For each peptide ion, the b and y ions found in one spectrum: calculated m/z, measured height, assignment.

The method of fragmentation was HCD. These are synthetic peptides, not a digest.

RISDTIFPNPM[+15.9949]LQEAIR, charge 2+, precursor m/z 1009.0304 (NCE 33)
175.1190; 312 "y1",
359.2401; 187 "y3",
472.2514; 999 "b4",
686.3832; 62 "b6",
833.4516; 312 "b7",
1044.5472; 187 "b9",
1545.8093; 62 "y13"

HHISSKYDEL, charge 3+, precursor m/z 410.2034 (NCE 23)
132.1019; 490 "y1",
138.0662; 20 "b2^2",
194.6082; 20 "b3^2",
238.1242; 230 "b4^2",
261.1445; 10 "y2",
275.1251; 440 "b2",
345.6877; 40 "b6^2",
388.2092; 150 "b3",
421.2005; 10 "y7^2",
427.2194; 90 "b7^2",
475.2412; 60 "b4",
484.7329; 330 "b8^2",
539.2347; 10 "y4",
549.2542; 999 "b9^2",
562.2732; 80 "b5",
667.3297; 30 "y5",
690.3682; 60 "b6",
754.3618; 150 "y6",
841.3938; 110 "y7",
853.4315; 20 "b7"

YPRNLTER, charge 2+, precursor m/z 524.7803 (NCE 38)
175.1190; 999 "y1",
394.7223; 140 "y6^2",
405.2092; 170 "y3",
417.2245; 170 "b3",
443.2487; 529 "y7^2",
518.2933; 200 "y4",
531.2674; 120 "b4",
632.3362; 519 "y5",
644.3515; 120 "b5",
874.4418; 350 "b7"

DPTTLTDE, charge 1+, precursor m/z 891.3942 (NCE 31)
148.0604; 154 "y1",
213.0870; 423 "b2",
263.0874; 423 "y2",
314.1347; 807 "b3",
364.1351; 653 "y3",
415.1823; 999 "b4",
477.2191; 154 "y4",
528.2664; 922 "b5",
578.2668; 115 "y5",
629.3141; 615 "b6",
744.3410; 230 "b7"